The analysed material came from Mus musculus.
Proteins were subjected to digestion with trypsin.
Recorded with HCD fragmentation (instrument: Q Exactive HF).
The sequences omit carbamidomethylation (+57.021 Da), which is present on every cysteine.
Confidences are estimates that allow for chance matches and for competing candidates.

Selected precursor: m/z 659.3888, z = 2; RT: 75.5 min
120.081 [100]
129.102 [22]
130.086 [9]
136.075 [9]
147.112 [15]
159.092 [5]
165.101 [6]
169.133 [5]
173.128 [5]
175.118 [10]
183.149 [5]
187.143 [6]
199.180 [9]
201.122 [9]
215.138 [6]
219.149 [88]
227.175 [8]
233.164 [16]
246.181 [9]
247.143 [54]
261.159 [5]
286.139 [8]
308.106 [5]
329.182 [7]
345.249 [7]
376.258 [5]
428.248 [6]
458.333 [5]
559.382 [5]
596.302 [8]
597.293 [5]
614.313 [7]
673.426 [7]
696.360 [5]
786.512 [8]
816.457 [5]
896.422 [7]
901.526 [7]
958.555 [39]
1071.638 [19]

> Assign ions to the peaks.
imm F at 120.081; y1-H2O at 129.102; y1-NH3 at 130.086; y1 at 147.112; TL-CO internal at 187.143; TL internal at 215.138; a2 at 219.149; FI-CO internal at 233.164; y2 at 246.181; b2 at 247.143; FI internal at 261.159; IGN(+0.98) internal at 286.139; LNT internal at 329.182; y3 at 345.249; NTLV internal at 428.248; y4 at 458.333; y5 at 559.382; y6 at 673.426; y7 at 786.512; y8 at 901.526; y9 at 958.555; y10 at 1071.638

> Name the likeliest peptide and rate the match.
VFIGN(+0.98)LNTLVVK - 0.98

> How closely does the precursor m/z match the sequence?
Compared with the calculated m/z (659.3925), the error amounts to -5.6 ppm.

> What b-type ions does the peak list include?
b2.

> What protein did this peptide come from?
Heterogeneous nuclear ribonucleoproteins C1/C2 (Hnrnpc, Q9Z204), residues 18 to 29.

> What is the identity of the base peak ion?
Identity of m/z 120.081: imm F - the immonium ion of phenylalanine.